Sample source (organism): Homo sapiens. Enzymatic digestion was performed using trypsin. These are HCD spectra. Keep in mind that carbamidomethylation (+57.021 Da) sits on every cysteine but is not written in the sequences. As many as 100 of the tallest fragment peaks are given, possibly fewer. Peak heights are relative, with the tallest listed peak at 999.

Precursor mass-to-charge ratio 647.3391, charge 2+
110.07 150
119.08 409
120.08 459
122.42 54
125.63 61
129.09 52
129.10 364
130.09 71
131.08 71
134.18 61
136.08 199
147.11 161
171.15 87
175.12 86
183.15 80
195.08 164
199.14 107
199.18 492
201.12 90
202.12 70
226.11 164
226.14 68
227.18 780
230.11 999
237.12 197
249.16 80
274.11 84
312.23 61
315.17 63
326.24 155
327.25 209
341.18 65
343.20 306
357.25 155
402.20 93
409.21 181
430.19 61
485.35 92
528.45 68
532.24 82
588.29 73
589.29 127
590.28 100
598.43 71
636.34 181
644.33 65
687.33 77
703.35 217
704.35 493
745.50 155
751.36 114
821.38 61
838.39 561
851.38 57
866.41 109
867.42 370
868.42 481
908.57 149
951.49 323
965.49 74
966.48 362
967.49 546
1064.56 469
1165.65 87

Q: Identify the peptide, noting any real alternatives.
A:
1) TQLISDGGIFDK (near certain)

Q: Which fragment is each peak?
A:
* 120.08 = imm(F)
* 129.10 = y1-H2O
* 130.09 = y1-NH3
* 147.11 = y1
* 202.12 = a2
* 230.11 = b2
* 343.20 = b3
* 409.21 = y3
* 588.29 = y11-NH3 2+
* 636.34 = y6
* 751.36 = y7
* 838.39 = y8
* 951.49 = y9
* 1064.56 = y10

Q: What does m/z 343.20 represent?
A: m/z 343.20, ion b3, the first 3 residues (TQL), charge 1+.

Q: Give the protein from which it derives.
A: Polyunsaturated fatty acid lipoxygenase ALOX12 (ALOX12, P18054), residues 405 to 416.

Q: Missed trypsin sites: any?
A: No site was missed.